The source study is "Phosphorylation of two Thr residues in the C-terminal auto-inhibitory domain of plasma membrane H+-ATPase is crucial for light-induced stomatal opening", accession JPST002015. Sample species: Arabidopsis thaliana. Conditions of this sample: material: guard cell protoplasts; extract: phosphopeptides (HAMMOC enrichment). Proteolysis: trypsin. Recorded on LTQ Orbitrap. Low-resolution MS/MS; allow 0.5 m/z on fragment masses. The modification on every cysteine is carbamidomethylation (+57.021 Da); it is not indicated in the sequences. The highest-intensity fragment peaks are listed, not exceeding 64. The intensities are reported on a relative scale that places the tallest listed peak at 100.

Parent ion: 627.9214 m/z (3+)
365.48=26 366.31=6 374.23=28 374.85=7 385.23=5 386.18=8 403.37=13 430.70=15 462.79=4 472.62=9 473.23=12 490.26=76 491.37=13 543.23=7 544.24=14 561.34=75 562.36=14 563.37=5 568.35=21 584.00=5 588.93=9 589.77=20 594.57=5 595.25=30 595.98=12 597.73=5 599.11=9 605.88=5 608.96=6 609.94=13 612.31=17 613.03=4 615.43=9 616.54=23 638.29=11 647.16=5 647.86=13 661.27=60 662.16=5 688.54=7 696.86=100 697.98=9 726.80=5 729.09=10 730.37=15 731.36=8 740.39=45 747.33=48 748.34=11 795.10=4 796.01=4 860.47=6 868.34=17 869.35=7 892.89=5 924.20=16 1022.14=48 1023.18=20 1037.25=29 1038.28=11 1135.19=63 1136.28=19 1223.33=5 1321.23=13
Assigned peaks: y(3) +QQK at 403.37 | y(4) +S at 490.26 | y(5) +A at 561.34 | y(6) +W at 747.33 | y(6)(2+) at 374.23 | y(7) +L at 860.47 | y(7)(2+) at 430.70 | b(8) at 1022.14 | b(9) +L at 1135.19 | b(9)(2+) at 568.35 | b(10)(2+) +W at 661.27 | b(11)(2+) +A at 696.86 | b(12)(2+) +S at 740.39 | b(14)(2+) +QQ at 868.34 | y(3)-H2O at 385.23 | y(3)-NH3 at 386.18 | y(4)-NH3 at 473.23 | y(5)-H2O at 543.23 | y(5)-NH3 at 544.24 | y(6)-NH3 at 730.37 | b(8)-H3PO4 at 924.20 | b(8)-H3PO4(2+) at 462.79 | b(10)-H3PO4 at 1223.33 | b(10)-H3PO4(2+) at 612.31 | b(11)-H3PO4(2+) at 647.86 | y(4) M+1 at 491.37 | y(5) M+1 at 562.36 | y(6)-NH3 M+1 at 731.36 | y(6) M+1 at 748.34 | b(8) M+1 at 1023.18 | b(9) M+1 at 1136.28
Proposed sequence: INS(ph)AES(ph)MELWASQQK
Certainty: almost certain
Molecular formula: C73H118N20O32P2S
Calculated mass: 1880.7417 Da
Precursor mass error: +0.4 ppm
Intensity explained: 71%
Bond coverage: 6 of 14
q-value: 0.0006
Residues the ladder does not order: I1-E8